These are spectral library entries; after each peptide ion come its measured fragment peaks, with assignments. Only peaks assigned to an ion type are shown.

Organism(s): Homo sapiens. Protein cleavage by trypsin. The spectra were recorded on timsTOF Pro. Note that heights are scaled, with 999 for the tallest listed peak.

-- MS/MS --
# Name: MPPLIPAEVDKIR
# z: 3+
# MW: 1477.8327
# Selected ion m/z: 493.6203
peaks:
211.143[22](internal PL)  288.203[216](y2)
298.140[54](internal PAE)  308.145[22](b3-H2O)
308.200[132](internal PPL)  326.153[78](b3)
398.289[29](y3-H2O)  415.747[45](y7++)
416.302[235](y3)  421.281[127](internal PPLI)
464.273[227](y8++)  512.235[27](internal PAEVD)
514.298[100](y4-NH3)  531.328[274](y4)
589.371[59](internal PPLIPA)  613.369[123](y5-NH3)
617.366[27](y11-NH3++)  625.867[25](y11++)
630.396[229](y5)  640.330[29](internal PAEVDK)
674.408[86](y12++)  741.433[83](y6-H2O)
759.435[129](y6)  812.453[40](y7-H2O)
813.452[48](y7-NH3)  830.475[218](y7)
909.511[38](y8-H2O)  910.504[74](y8-NH3)
927.524[999](y8)  1040.605[52](y9)
How sure: confident

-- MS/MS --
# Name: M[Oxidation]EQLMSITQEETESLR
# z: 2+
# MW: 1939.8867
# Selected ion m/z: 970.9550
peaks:
405.149[594](b3)  518.229[984](b4)
605.324[187](y5)  649.268[999](b5)
734.369[246](y6)  736.310[196](b6)
831.374[179](b7-H2O)  849.383[441](b7)
897.427[105](y15++)  961.950[358](parent-H2O++)
991.458[145](y8)  1075.506[136](y9-NH3)
1092.513[677](y9)  1292.628[295](y11)
1423.665[342](y12)
How sure: confident

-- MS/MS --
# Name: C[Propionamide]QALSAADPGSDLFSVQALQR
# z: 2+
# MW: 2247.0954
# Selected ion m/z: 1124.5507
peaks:
303.109[173](b2)  374.152[327](b3)
416.259[237](y3)  487.234[340](b4)
487.298[92](y4)  615.353[193](y5)
627.286[223](b6-H2O)  645.299[171](b6)
698.323[126](b7-H2O)  714.433[140](y6)
716.344[534](b7)  801.461[521](y7)
831.367[999](b8)  973.508[96](y19++)
1417.737[458](y13)  1532.749[208](y14)
How sure: confident